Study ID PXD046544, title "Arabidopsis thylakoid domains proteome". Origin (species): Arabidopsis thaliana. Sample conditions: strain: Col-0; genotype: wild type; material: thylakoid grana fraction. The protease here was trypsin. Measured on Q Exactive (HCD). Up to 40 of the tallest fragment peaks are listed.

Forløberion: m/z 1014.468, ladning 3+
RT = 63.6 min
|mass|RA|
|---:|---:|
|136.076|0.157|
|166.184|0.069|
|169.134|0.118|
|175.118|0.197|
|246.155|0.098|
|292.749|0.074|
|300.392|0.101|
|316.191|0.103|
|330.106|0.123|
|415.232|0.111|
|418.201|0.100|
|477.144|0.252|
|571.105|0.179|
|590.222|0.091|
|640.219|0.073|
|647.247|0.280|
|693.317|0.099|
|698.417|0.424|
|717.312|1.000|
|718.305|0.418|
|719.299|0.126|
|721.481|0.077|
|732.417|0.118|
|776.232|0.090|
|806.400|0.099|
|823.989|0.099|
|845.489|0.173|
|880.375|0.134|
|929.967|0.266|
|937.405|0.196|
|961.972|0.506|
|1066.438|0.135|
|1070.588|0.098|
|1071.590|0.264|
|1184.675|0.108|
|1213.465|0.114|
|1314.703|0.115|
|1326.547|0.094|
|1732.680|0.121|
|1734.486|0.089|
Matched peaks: imm Y = 136.076, y1 = 175.118, internal PVFA = 415.232, y3 = 418.201, b6 = 693.317, y6 = 717.312, y12-NH3++ = 719.299, b7 = 806.400, y7 = 880.375, y8 = 937.405, y9 = 1066.438, y10 = 1213.465, y11 = 1326.547, y14 = 1732.680
Putative peptide: YDPVFALGFVTVYDQLM[Oxidation]EGYPSDQDR [0.90]
Modifications: oxidation on M17
Monoisotopic mass: 3040.3801 Da
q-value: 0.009
Measured neutral mass: 3040.382 Da
Residues whose order the peaks leave open: Y1-A6, G8-V12, Y13-Q15, P21-D23, Q24-D25